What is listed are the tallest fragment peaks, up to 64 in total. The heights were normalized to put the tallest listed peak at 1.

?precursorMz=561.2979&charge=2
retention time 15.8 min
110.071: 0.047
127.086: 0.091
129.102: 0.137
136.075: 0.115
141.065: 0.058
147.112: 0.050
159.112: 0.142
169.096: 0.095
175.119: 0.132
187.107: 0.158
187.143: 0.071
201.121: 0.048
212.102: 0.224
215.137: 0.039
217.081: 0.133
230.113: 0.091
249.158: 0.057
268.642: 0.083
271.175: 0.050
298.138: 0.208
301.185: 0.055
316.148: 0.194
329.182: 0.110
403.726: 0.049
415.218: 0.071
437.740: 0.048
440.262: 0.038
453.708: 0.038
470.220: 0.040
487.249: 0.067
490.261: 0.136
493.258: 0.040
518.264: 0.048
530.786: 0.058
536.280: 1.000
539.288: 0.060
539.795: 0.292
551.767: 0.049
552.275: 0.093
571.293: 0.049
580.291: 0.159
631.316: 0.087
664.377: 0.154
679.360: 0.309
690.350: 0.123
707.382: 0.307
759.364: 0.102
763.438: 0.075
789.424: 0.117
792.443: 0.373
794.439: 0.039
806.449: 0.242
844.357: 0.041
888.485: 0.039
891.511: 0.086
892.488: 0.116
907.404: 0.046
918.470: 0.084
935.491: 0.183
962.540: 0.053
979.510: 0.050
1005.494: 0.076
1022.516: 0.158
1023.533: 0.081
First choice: VSEVK(+43.01)PTYR [90%]
Modifications: carbamylation on K5 | Elemental formula: C49H80N14O16 | Calculated monoisotopic mass: 1120.5877 Da | Explained intensity: 50% | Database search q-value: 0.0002 | Source protein: Transcriptional activator protein Pur-alpha (PURA, Q00577) | Protein's organism: Homo sapiens | Measured neutral mass: 1120.581 Da
Explained peaks: y1 175.119, y4 536.280, y4^2 268.642, y5 707.382, y6 806.449, y6^2 403.726, y7 935.491, y8 1022.516, b2 187.107, b3 316.148, b4 415.218, y4-H2O 518.264, y5-NH3 690.350, y6-NH3 789.424, y7-NH3 918.470, y8-NH3 1005.494, b2-H2O 169.096, b3-H2O 298.138, a2 159.112, int(SE) 217.081, int(VK(+43.01)) 271.175, int(SEVK(+43.01)) 487.249, imm. Y 136.075

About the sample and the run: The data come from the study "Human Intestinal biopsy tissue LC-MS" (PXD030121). Sample organism: Homo sapiens. The proteins had been digested by trypsin. The measurements used Orbitrap Exploris 480 as the mass spectrometer and HCD for fragmentation.